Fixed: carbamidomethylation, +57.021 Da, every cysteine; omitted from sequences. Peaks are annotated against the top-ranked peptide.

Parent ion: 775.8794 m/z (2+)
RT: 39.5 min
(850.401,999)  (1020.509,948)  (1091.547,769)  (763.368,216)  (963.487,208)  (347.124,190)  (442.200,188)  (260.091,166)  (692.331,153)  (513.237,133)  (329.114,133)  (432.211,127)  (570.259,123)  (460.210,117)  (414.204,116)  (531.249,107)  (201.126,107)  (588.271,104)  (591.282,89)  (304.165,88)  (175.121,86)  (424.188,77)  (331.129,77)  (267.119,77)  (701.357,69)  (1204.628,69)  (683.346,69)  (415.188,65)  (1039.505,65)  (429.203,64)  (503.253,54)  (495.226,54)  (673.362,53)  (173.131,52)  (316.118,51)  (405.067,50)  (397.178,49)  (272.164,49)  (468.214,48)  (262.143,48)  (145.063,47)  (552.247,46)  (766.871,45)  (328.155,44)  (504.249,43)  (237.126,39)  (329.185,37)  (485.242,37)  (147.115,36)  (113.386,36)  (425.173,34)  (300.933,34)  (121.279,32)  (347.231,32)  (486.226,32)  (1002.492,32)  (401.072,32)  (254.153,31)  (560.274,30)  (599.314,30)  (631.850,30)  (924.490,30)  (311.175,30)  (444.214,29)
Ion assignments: 175.12 [y1 +R], 304.17 [y2 +E], 504.25 [y4 +AE], 591.28 [y5 +S], 692.33 [y6 +T], 763.37 [y7 +A], 850.40 [y8 +S], 963.49 [y9 +I], 1020.51 [y10 +G], 1091.55 [y11 +A], 1204.63 [y12 +L], 145.06 [b2 +SG], 260.09 [b3 +D], 347.12 [b4 +S], 460.21 [b5 +L], 531.25 [b6 +A], 588.27 [b7 +G], 701.36 [b8 +I], 1002.49 [y10-H2O], 329.11 [b4-H2O], 442.20 [b5-H2O], 513.24 [b6-H2O], 570.26 [b7-H2O], 683.35 [b8-H2O], 503.25 [a6], 560.27 [a7], 673.36 [a8], 766.87 [prec-H2O++], 173.13 [internal SL-CO], 201.13 [internal SL], 254.15 [internal SLA-H2O], 272.16 [internal SLA], 329.19 [internal SLAG]
Putative IDs:
1. SGDSLAGISATSAEER - 0.99
Formula: C61H103N19O28 | Monoisotopic mass: 1549.7220 Da | Error: +14.3 ppm | From protein: Ethanolamine ammonia-lyase large subunit (eutB, A0AAW9JR96) | Protein positions: 29-44 | Order not shown by the fragments: S1-G2, A13-E14

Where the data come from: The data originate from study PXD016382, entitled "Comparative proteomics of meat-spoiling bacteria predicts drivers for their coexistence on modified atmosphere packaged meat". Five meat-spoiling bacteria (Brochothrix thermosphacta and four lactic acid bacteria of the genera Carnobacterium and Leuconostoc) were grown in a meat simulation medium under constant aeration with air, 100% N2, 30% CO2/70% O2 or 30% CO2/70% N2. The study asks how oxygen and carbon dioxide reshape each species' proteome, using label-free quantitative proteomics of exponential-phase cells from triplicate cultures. Protease used: trypsin. The instrument was Q Exactive HF-X, and the fragmentation method was HCD.